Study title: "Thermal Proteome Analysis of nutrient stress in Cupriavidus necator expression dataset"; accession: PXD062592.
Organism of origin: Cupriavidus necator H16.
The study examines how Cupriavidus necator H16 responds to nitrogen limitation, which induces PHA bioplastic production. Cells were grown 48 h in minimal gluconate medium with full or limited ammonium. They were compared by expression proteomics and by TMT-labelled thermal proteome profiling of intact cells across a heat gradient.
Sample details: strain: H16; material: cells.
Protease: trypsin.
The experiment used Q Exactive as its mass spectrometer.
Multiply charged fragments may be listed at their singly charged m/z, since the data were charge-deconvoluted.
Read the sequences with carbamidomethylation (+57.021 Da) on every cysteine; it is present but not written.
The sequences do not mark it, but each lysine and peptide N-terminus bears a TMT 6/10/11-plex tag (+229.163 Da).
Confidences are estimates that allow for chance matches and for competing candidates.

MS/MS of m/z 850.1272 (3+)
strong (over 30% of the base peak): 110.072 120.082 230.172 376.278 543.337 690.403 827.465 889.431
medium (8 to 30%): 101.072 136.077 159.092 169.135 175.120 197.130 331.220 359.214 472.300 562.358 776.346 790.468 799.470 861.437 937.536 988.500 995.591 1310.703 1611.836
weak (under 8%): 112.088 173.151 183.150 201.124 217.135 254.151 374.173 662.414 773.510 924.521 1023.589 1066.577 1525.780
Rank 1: EIAFHPVGTGPFEFVEWK (confidence 99%)
Modifications: only the fixed ones | Chemical formula: C118[13C]8H180N24[15N]2O30 | Monoisotopic mass: 2547.3568 Da | Bond coverage: 13 of 17 | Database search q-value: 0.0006 | Observed mass: 2547.360 Da | Residues whose order the peaks leave open: G8-G10, P11-F12, V15-E16
What each peak is: 110.072 is imm(H), 120.082 is imm(F), 159.092 is imm(W), 169.135 is internal PV-CO, 197.130 is internal PV, 230.172 is intact tag, 254.151 is internal PVG, 331.220 is a1, 359.214 is b1, 374.173 is internal PFE, 376.278 is y1, 472.300 is b2, 543.337 is b3, 562.358 is y2, 662.414 is a4, 690.403 is b4, 790.468 is y4, 799.470 is a5, 827.465 is b5, 924.521 is b6, 937.536 is y5, 995.591 is a7, 1023.589 is b7, 1066.577 is y6, 1310.703 is y8, 1525.780 is y11, 1611.836 is b13